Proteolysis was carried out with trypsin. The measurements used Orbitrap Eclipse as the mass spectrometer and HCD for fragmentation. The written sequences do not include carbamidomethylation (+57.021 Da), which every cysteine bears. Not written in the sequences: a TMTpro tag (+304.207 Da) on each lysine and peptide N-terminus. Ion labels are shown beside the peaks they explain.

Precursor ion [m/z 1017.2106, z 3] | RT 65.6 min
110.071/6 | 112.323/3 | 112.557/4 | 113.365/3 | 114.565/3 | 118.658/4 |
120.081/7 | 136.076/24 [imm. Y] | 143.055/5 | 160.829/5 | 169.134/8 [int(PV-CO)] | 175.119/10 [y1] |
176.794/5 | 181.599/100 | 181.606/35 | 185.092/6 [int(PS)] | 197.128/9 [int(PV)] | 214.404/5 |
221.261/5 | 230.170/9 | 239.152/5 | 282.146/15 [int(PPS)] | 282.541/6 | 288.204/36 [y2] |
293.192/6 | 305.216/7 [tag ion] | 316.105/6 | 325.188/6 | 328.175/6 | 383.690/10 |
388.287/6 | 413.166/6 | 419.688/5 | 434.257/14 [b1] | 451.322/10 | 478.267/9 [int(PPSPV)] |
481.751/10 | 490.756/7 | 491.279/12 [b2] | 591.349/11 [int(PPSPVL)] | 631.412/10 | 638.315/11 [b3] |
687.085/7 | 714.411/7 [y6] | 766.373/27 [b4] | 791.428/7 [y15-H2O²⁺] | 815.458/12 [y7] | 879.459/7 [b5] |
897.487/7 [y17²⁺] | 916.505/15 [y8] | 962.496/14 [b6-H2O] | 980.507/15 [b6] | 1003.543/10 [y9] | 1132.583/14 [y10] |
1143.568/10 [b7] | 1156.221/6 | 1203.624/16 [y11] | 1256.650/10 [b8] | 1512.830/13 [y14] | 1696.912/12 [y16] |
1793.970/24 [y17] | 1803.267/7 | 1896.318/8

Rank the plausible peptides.
EGM[+15.9949]QLTYLPPSPVLAESTTPITDIR [99%]

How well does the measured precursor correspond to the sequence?
The m/z should be 1017.2077 in theory, so the error is +2.8 ppm.

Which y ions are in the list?
y1, y2, y6, y7, y8, y9, y10, y11, y14, y16 and y17.

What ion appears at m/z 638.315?
Peak at m/z 638.315, assigned b3: the first 3 residues (EGM), charge 1+.